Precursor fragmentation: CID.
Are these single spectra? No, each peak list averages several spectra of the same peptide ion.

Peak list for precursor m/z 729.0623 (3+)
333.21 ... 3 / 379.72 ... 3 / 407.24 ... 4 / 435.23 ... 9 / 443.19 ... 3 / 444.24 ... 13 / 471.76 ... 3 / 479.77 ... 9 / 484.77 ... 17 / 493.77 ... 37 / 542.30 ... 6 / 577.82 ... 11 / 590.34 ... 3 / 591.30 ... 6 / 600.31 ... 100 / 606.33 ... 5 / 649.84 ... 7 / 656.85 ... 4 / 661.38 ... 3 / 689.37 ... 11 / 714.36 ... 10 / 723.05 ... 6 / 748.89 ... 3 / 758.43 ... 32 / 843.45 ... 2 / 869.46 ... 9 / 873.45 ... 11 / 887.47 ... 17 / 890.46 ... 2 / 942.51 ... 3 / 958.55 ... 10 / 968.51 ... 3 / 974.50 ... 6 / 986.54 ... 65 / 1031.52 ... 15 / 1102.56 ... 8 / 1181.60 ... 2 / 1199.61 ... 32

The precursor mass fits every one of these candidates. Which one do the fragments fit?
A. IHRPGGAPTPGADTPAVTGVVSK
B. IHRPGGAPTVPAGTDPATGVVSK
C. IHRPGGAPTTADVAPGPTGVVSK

IHRPGGAPTVPAGTDPATGVVSK, listed as B. Matching b and y ions: 10 for A, 24 for B and 8 for C.

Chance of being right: 99%
Interpreted peaks: 333.21 (y3); 379.72 (y8²⁺); 407.24 (b3); 435.23 (b9-H2O²⁺); 444.24 (b9²⁺); 484.77 (b10-H2O²⁺); 493.77 (b10²⁺); 542.30 (b11²⁺); 577.82 (b12²⁺); 590.34 (y6); 591.30 (y13-H2O²⁺); 600.31 (y13²⁺); 606.33 (b13²⁺); 649.84 (y14²⁺); 656.85 (b14²⁺); 661.38 (y7); 689.37 (b7); 714.36 (b15²⁺); 723.05 (precursor-H2O³⁺); 748.89 (y16²⁺); 758.43 (y8); 869.46 (b9-H2O); 873.45 (y9); 887.47 (b9); 958.55 (a10); 974.50 (y10); 986.54 (b10); 1031.52 (y11); 1102.56 (y12); 1181.60 (y13-H2O); 1199.61 (y13)